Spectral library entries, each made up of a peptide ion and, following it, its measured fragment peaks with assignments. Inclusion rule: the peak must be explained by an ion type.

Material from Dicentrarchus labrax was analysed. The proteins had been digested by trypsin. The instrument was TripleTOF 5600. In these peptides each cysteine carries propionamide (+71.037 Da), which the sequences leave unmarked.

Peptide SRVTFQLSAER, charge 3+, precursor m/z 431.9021
287.140 91 y2-NH3
315.218 68 a3
343.206 91 b3
375.199 296 y3
407.730 91 b7-H2O 2+
416.738 228 b7 2+
426.252 129 b4-H2O
462.232 999 y4
557.296 103 y5-H2O
563.328 114 a5
575.315 637 y5
591.328 506 b5
686.337 114 y6-NH3
719.380 602 b6
804.478 46 a7
832.458 46 b7
Match confidence: very strong

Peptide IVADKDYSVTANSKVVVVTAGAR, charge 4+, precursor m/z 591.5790
175.118 333 y1
185.168 451 a2
303.175 599 y3
374.210 666 y4
475.257 999 y5
573.295 266 b11-H2O 2+
574.329 666 y6
582.291 333 b11 2+
673.399 466 y7
717.719 732 y21 3+
772.462 732 y8
845.954 533 b16 2+
871.531 799 y9
895.479 794 b17 2+
918.999 200 y18 2+
991.525 400 b9
Match confidence: very strong

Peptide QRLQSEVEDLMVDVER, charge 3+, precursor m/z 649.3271
129.112 61 imm(R)
201.124 122 EV-CO internal
229.118 122 EV internal
403.226 182 y3
518.263 516 y4
543.270 213 b9 2+
599.808 182 b10 2+
617.323 999 y5
742.391 577 b6
748.358 820 y6
841.455 182 b7
861.449 152 y7
970.504 152 b8
976.477 273 y8
1067.519 152 b9-H2O
1085.521 456 b9
1105.541 122 y9
1180.598 61 b10-H2O
1198.609 182 b10
1329.625 61 b11
Match confidence: very strong

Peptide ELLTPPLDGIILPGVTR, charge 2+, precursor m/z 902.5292
215.141 133 a2
356.217 93 b3
423.221 95 PPLD internal
439.252 118 b4-H2O
457.263 127 b4
512.296 42 y10-NH3 2+
529.312 230 y5
593.330 51 PPLDGI internal
642.385 69 y6
674.406 957 y13 2+
724.924 116 y14 2+
755.474 139 y7
925.592 274 y9
1040.613 132 y10
1153.715 57 y11
1250.740 167 y12
1275.752 49 b12
1347.800 999 y13
Match confidence: very strong